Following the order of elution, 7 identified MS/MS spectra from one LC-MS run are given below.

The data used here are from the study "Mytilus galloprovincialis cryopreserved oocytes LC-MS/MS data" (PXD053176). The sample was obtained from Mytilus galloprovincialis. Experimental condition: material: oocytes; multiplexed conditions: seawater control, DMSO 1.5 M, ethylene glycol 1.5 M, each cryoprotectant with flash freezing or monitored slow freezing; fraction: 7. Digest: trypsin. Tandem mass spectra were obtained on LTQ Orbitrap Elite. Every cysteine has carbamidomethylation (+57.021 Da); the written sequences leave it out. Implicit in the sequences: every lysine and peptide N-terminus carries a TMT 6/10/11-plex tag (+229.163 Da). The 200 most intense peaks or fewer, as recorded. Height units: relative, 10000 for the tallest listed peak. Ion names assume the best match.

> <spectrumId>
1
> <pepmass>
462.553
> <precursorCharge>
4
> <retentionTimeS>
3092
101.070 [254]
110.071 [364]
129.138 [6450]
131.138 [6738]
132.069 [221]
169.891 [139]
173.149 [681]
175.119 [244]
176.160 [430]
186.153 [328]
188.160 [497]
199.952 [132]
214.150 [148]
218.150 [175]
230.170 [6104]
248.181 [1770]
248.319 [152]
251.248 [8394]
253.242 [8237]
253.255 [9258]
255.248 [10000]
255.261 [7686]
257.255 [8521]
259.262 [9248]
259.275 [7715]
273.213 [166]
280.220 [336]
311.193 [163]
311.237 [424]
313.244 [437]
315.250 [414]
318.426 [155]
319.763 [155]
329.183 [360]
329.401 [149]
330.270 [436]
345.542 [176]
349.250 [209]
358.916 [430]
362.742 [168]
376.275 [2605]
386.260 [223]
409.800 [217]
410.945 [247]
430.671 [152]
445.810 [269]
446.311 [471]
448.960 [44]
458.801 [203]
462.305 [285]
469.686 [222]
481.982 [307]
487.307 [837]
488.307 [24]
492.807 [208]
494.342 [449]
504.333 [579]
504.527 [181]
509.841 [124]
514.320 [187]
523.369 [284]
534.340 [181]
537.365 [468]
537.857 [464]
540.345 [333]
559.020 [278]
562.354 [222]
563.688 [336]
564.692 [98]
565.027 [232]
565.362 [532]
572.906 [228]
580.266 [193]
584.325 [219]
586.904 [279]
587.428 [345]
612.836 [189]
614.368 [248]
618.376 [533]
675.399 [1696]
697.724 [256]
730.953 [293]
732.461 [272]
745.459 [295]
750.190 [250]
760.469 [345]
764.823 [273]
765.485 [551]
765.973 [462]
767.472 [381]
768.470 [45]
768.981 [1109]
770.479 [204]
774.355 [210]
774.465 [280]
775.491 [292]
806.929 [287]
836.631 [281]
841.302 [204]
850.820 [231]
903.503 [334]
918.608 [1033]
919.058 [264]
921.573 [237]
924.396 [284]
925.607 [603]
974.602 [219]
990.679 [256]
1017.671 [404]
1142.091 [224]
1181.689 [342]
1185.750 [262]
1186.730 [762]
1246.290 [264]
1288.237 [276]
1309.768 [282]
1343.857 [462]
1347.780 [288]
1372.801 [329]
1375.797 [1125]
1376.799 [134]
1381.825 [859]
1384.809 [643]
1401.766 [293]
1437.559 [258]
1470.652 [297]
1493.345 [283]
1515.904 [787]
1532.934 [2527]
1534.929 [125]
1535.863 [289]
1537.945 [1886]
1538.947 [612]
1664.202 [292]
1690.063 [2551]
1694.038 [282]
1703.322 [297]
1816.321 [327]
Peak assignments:
Q immonium	101.070
tag reporter	129.138
tag reporter	131.138
intact tag	230.170
y1	376.275
y2-NH3	487.307
y2-NH3 isotope	488.307
y2	504.333
b3^2	537.365
b4^2	586.904
b1	587.428
y3	618.376
y4	675.399
y5	774.465
y6	903.503
b6	1343.857
Likeliest peptide: KKEVGNQK 90%
Backbone bonds with an ion: 7 of 7
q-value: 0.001
Residues the ladder does not order: none

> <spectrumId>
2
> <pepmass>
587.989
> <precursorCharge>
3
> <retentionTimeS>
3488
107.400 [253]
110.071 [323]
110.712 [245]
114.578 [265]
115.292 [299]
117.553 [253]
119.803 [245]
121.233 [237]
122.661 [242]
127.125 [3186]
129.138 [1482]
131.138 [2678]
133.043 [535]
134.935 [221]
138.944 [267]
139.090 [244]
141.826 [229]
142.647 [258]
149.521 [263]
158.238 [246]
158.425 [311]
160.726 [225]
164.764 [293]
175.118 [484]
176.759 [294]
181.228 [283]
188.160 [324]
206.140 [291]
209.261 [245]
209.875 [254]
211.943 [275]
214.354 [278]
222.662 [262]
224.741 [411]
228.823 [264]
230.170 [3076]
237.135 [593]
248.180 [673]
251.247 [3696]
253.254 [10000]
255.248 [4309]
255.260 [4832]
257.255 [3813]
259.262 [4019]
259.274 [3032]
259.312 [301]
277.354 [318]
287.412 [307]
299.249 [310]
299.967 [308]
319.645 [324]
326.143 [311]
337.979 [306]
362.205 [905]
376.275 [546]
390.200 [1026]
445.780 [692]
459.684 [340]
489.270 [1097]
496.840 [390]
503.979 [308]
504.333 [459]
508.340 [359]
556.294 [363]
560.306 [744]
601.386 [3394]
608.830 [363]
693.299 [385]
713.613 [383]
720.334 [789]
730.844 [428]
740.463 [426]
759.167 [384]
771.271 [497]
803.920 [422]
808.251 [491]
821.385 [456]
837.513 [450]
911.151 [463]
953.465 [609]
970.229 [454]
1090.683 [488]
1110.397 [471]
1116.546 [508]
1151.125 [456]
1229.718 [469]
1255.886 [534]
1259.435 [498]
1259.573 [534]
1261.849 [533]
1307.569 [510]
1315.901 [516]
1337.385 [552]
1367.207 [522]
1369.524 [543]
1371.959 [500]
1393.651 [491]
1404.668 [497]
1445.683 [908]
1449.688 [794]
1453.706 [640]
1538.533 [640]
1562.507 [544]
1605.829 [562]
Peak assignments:
tag reporter	127.125
tag reporter	129.138
tag reporter	131.138
C(cam) immonium	133.043
intact tag	230.170
a1	362.205
y1	376.275
b1	390.200
b2	489.270
y3	504.333
b3	560.306
y4	601.386
b4	720.334
y5-NH3	740.463
b5	821.385
y6-NH3	837.513
Likeliest peptide: CVACTSPRPGAK 90%
Backbone bonds with an ion: 8 of 11
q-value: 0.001
Residues the ladder does not order: S6-R8, G10-A11

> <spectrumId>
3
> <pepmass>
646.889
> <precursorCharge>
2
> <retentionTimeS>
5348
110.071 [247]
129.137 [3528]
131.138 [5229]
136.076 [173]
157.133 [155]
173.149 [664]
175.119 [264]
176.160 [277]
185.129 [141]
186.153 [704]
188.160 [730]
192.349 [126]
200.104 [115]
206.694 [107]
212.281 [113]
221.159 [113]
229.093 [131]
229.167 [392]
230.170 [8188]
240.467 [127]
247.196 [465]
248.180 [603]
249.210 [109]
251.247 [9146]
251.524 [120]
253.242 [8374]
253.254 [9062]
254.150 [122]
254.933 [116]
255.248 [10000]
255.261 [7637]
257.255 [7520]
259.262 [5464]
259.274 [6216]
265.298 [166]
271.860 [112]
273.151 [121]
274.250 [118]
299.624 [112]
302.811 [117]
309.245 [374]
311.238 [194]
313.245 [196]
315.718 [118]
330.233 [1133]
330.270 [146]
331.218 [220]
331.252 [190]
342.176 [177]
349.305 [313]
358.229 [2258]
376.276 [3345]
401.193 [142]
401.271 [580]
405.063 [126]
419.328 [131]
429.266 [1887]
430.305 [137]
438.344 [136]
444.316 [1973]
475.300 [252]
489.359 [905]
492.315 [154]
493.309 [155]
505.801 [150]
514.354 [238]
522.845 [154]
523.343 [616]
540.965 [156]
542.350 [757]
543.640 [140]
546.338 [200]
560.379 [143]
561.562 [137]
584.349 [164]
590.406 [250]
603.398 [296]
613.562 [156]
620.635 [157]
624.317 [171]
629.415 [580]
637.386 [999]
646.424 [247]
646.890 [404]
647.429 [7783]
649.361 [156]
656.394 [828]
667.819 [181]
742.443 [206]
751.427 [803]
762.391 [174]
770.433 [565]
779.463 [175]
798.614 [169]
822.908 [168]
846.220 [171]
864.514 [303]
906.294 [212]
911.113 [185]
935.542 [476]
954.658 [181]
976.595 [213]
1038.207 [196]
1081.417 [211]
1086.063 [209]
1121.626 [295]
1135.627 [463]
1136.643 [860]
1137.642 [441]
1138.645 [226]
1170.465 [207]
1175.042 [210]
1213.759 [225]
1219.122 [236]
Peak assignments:
tag reporter	129.137
tag reporter	131.138
intact tag	230.170
a1	330.233
b1	358.229
y1	376.276
a2	401.271
b2	429.266
a3	514.354
y2	523.343
b3	542.350
y3	637.386
precursor^2	646.890
b4	656.394
a5	742.443
y4	751.427
b5	770.433
y5	864.514
y6	935.542
Likeliest peptide: QALNNFK 90%
Backbone bonds with an ion: 6 of 6
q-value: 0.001
Residues the ladder does not order: none

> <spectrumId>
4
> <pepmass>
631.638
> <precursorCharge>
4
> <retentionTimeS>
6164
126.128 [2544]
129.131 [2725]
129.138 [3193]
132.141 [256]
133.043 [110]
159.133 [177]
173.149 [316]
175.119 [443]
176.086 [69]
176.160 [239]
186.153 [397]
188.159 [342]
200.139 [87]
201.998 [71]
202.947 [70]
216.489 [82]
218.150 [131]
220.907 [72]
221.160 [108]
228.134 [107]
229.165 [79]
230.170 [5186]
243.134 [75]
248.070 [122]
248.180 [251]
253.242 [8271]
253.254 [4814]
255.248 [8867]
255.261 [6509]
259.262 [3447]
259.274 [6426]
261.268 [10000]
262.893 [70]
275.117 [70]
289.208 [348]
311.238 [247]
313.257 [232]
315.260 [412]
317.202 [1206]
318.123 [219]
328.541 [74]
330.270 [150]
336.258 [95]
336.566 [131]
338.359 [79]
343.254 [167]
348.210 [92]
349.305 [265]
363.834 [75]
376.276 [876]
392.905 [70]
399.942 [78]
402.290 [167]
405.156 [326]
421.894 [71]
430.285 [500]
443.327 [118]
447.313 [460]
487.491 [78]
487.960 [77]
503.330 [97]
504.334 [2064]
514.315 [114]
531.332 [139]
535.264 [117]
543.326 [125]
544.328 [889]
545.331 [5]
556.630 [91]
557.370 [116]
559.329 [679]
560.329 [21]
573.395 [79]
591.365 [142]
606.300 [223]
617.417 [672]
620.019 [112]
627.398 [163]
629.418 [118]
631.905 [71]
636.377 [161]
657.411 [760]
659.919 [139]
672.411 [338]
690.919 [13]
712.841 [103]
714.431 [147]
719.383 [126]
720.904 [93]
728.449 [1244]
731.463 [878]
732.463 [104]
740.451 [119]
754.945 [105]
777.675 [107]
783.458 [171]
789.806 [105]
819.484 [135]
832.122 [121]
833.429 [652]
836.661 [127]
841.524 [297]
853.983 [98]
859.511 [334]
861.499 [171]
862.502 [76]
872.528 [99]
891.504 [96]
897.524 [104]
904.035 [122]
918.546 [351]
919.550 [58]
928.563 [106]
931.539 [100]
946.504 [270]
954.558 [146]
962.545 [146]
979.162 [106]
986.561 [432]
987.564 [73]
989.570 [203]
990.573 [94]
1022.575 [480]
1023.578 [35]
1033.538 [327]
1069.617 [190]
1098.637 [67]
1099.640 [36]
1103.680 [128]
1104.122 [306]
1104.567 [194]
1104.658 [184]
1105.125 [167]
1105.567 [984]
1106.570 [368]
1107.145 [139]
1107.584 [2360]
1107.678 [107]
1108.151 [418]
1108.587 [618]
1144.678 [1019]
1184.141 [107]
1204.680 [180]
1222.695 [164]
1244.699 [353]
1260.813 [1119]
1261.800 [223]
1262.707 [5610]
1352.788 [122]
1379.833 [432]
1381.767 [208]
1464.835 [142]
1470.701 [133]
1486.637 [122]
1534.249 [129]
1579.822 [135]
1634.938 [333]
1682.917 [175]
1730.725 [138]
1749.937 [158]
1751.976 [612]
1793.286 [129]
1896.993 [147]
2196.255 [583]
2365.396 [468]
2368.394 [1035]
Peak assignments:
tag reporter	126.128
tag reporter	129.131
tag reporter	129.138
intact tag	230.170
a1	289.208
b1	317.202
y1	376.276
a2	402.290
b2	430.285
y2	447.313
y3	504.334
a3	531.332
b3	559.329
b3 isotope	560.329
y4	617.417
b10^3	636.377
b4	672.411
y5-NH3	714.431
y5	731.463
y5 isotope	732.463
y6	859.511
y7	1022.575
y7 isotope	1023.578
y8	1379.833
Likeliest peptide: SIELKDKYQNIGAK 90%
Backbone bonds with an ion: 12 of 13
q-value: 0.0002
Residues the ladder does not order: K5-D6
Another precursor seems to contribute: SINLALSCR (2+, m/z 631.86): y1 175.119, y4 535.264, b3 544.328, y5 606.300, b4 657.411, y6 719.383, b5 728.449, y7 833.429, b7 928.563

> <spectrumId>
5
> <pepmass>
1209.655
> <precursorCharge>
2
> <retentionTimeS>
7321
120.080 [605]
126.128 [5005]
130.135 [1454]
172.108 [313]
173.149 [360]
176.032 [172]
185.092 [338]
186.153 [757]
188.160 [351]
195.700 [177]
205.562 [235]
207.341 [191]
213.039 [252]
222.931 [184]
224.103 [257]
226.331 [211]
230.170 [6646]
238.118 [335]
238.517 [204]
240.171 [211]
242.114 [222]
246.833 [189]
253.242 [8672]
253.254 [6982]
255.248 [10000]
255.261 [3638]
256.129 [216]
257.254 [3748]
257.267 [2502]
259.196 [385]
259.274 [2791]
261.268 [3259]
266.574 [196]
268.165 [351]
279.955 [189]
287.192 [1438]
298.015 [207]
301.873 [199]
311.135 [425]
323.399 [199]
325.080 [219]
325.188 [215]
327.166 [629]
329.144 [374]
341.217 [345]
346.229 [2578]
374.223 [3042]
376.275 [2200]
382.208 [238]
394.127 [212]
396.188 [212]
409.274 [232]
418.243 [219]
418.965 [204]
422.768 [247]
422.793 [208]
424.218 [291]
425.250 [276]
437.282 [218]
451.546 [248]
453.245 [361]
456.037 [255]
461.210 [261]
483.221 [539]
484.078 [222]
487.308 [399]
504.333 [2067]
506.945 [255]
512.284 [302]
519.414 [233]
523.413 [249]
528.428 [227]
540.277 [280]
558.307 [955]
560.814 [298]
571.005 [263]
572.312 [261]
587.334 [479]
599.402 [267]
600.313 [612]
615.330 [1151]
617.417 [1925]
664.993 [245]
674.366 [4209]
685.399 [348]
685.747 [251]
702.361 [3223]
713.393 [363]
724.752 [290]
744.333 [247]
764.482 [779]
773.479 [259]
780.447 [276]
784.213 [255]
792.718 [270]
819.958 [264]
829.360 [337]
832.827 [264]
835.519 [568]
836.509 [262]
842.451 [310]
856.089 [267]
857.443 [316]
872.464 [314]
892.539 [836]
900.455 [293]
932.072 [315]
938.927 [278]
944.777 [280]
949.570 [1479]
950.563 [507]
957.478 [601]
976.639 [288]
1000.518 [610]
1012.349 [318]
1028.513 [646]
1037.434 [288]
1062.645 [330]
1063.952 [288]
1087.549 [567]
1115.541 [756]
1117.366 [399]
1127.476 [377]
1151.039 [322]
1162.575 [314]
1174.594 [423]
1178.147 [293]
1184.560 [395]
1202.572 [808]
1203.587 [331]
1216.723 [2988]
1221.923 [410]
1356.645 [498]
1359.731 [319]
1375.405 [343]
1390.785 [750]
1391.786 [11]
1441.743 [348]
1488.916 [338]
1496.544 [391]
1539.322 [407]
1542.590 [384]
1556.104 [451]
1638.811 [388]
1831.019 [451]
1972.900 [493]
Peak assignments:
F immonium	120.080
tag reporter	126.128
tag reporter	130.135
internal-PSG-H2O	224.103
intact tag	230.170
internal-PTG-H2O	238.118
internal-PSG	242.114
internal-PTG	256.129
a1	259.196
internal-PGL	268.165
b1	287.192
internal-PGLG	325.188
internal-PTGA	327.166
internal-SPSG	329.144
a2	346.229
b2	374.223
y1	376.275
internal-PGLGG	382.208
internal-PGLGGA	453.245
y2-NH3	487.308
y2	504.333
b4	558.307
a5	587.334
y3-H2O	599.402
b5	615.330
y3	617.417
a6	674.366
b6	702.361
y4	764.482
y5	835.519
a8	872.464
y6	892.539
b8	900.455
y7	949.570
b9	957.478
a10	1000.518
b10	1028.513
y8	1062.645
a11	1087.549
b11	1115.541
a12	1174.594
b12-H2O	1184.560
b12	1202.572
y10	1216.723
b14	1356.645
y12	1390.785
y12 isotope	1391.786
Likeliest peptide: GSPSGSPTGASSPGLGGAFLQK 99%
Backbone bonds with an ion: 18 of 21
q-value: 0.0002
Residues the ladder does not order: P3-S4, P7-T8, P13-G14

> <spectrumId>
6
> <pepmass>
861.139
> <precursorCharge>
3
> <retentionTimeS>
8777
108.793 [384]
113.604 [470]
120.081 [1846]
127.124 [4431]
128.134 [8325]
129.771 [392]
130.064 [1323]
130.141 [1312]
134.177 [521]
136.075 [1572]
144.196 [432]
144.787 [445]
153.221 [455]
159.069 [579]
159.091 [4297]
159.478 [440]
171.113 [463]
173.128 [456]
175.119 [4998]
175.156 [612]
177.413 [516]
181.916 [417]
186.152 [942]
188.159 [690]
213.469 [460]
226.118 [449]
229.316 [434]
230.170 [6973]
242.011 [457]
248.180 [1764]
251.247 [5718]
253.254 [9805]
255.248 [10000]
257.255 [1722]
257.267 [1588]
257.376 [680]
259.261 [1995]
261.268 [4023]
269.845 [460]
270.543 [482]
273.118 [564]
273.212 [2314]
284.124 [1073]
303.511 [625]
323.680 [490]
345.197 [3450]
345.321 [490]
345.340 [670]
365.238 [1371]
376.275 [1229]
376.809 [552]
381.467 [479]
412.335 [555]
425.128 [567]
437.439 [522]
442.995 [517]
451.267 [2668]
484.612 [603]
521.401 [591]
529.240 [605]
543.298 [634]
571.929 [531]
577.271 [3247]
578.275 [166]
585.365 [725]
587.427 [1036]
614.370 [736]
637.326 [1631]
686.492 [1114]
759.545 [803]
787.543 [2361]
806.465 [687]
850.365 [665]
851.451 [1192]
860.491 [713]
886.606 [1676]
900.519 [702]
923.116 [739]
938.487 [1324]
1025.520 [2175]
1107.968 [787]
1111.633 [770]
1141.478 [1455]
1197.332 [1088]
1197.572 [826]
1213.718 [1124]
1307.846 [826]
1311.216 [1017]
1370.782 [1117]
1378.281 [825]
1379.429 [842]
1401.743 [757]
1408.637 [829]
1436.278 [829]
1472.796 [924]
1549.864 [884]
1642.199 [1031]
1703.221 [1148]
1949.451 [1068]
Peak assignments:
tag reporter	127.124
tag reporter	128.134
tag reporter	130.141
Y immonium	136.075
W immonium	159.091
y1	175.119
intact tag	230.170
internal-PAD	284.124
y3	451.267
b7^2	585.365
b1	587.427
y5	637.326
b2	686.492
a3	759.545
b3	787.543
y7	851.451
b4	886.606
y8	938.487
y9	1025.520
b9	1370.782
Likeliest peptide: KVTVPADSNWSSTLADYIR 99%
Backbone bonds with an ion: 12 of 18
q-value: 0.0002
Residues the ladder does not order: P5-D7, S8-N9, T13-L14, A15-D16, Y17-I18

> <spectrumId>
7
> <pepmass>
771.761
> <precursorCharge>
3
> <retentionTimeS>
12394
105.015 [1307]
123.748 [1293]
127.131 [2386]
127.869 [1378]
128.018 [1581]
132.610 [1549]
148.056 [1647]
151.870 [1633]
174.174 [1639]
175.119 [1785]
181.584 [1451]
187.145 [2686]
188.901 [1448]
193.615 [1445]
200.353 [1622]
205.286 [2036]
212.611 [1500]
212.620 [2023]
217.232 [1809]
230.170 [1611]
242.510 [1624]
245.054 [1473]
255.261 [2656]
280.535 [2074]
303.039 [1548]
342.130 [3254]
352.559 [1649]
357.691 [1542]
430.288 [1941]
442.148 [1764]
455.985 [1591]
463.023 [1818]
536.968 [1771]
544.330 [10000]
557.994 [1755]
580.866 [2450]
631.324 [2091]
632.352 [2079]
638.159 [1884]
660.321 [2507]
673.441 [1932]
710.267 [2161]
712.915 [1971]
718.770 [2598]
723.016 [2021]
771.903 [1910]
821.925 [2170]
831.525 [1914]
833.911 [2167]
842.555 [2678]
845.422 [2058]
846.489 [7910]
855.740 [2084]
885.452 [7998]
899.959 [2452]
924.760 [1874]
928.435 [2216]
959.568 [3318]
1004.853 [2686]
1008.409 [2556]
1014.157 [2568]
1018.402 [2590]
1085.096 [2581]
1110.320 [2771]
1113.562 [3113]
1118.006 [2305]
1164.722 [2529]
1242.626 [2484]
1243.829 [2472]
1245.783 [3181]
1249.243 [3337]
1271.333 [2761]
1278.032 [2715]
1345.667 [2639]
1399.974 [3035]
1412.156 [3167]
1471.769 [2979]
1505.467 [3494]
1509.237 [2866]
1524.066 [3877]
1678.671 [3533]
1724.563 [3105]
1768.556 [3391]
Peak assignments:
tag reporter	127.131
y1	175.119
intact tag	230.170
b2	430.288
b3	544.330
y6	632.352
y8	846.489
b6	885.452
y9	959.568
b8	1113.562
Likeliest peptide: SLNPEDIDQLITIGGMVIR 90%
Backbone bonds with an ion: 8 of 18
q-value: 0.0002
Residues the ladder does not order: S1-L2, P4-D6, I7-D8, Q9-L10, T12-I13, G14-I18